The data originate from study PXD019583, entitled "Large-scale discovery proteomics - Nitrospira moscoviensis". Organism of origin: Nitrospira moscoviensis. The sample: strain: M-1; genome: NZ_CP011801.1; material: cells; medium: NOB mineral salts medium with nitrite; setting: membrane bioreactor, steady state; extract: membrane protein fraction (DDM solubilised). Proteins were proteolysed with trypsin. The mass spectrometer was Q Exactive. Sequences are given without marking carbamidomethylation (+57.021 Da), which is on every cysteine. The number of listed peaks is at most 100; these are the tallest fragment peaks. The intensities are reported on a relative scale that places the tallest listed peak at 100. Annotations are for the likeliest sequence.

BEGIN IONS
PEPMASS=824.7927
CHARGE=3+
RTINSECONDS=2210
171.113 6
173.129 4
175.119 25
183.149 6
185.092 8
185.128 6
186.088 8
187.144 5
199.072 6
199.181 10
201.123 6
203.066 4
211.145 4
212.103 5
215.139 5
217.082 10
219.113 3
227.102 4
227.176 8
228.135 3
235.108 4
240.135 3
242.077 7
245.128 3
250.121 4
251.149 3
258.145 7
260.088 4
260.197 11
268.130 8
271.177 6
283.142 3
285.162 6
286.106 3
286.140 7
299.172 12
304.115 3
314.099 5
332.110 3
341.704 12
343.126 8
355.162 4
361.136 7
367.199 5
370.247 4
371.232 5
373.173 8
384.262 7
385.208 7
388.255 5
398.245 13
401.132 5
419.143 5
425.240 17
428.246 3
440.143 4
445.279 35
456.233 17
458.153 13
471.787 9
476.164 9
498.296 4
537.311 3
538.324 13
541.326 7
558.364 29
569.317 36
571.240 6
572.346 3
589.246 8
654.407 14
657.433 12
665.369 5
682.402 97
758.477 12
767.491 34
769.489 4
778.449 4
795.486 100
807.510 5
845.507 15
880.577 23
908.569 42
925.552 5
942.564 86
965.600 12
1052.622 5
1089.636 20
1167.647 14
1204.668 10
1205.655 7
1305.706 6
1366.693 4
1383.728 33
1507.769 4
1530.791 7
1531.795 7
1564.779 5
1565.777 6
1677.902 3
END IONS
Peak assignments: 260.197 -> y2 +IK, 388.255 -> y3 +Q, 445.279 -> y4 +G, 558.364 -> y5 +L, 657.433 -> y6 +V, 758.477 -> y7 +T, 845.507 -> y8 +S, 942.564 -> y9 +P, 471.787 -> y9^2, 1089.636 -> y10 +F, 1204.668 -> y11 +D, 1305.706 -> y12 +T, 1507.769 -> y14 +SD, 1564.779 -> y15 +G, 456.233 -> b5, 569.317 -> b6 +L, 285.162 -> b6^2, 682.402 -> b7 +L, 341.704 -> b7^2, 795.486 -> b8 +I, 398.245 -> b8^2, 908.569 -> b9 +I, 965.600 -> b10 +G, 1052.622 -> b11 +S, 1167.647 -> b12 +D, 1383.728 -> b14 +TD, 1530.791 -> b15 +F, 370.247 -> y3-H2O, 371.232 -> y3-NH3, 428.246 -> y4-NH3, 665.369 -> b7-NH3, 778.449 -> b8-NH3, 1366.693 -> b14-NH3, 541.326 -> a6, 654.407 -> a7, 767.491 -> a8, 880.577 -> a9, 171.113 -> internal IG, 173.129 -> internal TV-CO, 185.092 -> internal PS, 185.128 -> internal AL, 186.088 -> internal NA, 199.072 -> internal DT-H2O, 199.181 -> internal LL-CO, 201.123 -> internal TV, 203.066 -> internal SD, 217.082 -> internal DT, 227.176 -> internal LL, 240.135 -> internal IGS-H2O, 242.077 -> internal GSD-H2O, 245.128 -> internal FP, 258.145 -> internal IGS, 260.088 -> internal GSD, 268.130 -> internal PST-H2O, 286.106 -> internal SDT-H2O, 286.140 -> internal PST, 299.172 -> internal NAL, 304.115 -> internal SDT, 314.099 -> internal DTD-H2O, 332.110 -> internal DTD, 361.136 -> internal GSDT, 373.173 -> internal IGSD, 385.208 -> internal PSTV, 419.143 -> internal SDTD, 498.296 -> internal PSTVL, 1531.795 -> b15 13C, 1565.777 -> y15 13C
Peptide matches: {"RGGNALLIIGSDTDFPSTVLGQIK": 0.99}
Formula: C109H182N30O35
Mass error: +7.2 ppm
Explained intensity: 82%
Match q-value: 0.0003
Source protein: D-3-phosphoglycerate dehydrogenase (serA, A0A0K2GHQ9)
Protein positions: 494-517
Species: Nitrospira moscoviensis
Precursor neutral mass: 2471.356 Da
Order not fixed by the main ion series: R1-A5, I23-K24